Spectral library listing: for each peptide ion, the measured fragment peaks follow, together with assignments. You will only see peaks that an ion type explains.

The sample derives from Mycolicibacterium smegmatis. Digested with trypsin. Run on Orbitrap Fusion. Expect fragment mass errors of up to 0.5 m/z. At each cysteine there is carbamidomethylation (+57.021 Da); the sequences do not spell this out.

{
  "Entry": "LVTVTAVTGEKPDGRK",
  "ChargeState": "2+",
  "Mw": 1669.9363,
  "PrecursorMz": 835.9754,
  "peak_list": [[129.16,235,"y1-H2O+"],[185.14,624,"a2+"],[213.17,626,"b2+"],[296.20,703,"b3-H2O+"],[314.25,912,"b3+"],[360.23,881,"y3+"],[385.29,351,"a4+"],[395.20,267,"b4-H2O+"],[514.31,249,"b5+"],[567.45,529,"b6-H2O+"],[568.37,197,"b6-H2O+ M+1"],[572.29,921,"y5+"],[579.64,351,"y11++"],[585.40,389,"b6+"],[630.10,346,"y12++"],[679.57,448,"y13++"],[700.48,598,"y6+"],[730.04,831,"y14++"],[779.36,221,"y15++"],[827.02,440,"precursor-H2O++"],[886.54,709,"y8+"],[887.45,194,"y8+ M+1"],[987.56,1000,"y9+"],[988.70,260,"y9+ M+1"],[1086.60,654,"y10+"],[1087.56,243,"y10+ M+1"],[1157.63,671,"y11+"],[1158.57,236,"y11+ M+1"],[1258.72,928,"y12+"],[1259.74,409,"y12+ M+1"]]
}
Assignment confidence: secure, 99%

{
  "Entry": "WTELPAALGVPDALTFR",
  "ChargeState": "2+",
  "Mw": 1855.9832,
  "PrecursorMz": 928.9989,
  "peak_list": [[175.16,356,"y1+"],[270.14,516,"b2-H2O+"],[288.15,439,"b2+"],[399.21,826,"b3-H2O+"],[417.23,435,"b3+"],[502.26,150,"a4+"],[530.40,251,"b4+"],[607.35,577,"y5+"],[608.38,241,"y5+ M+1"],[819.47,753,"y7+"],[820.52,242,"y7+ M+1"],[975.54,630,"y9+"],[976.50,489,"y9+ M+1"],[1088.60,361,"y10+"],[1159.70,229,"y11+"],[1160.62,202,"y11+ M+1"],[1230.67,236,"y12+"],[1327.70,1000,"y13+"]]
}
Assignment confidence: secure, 99%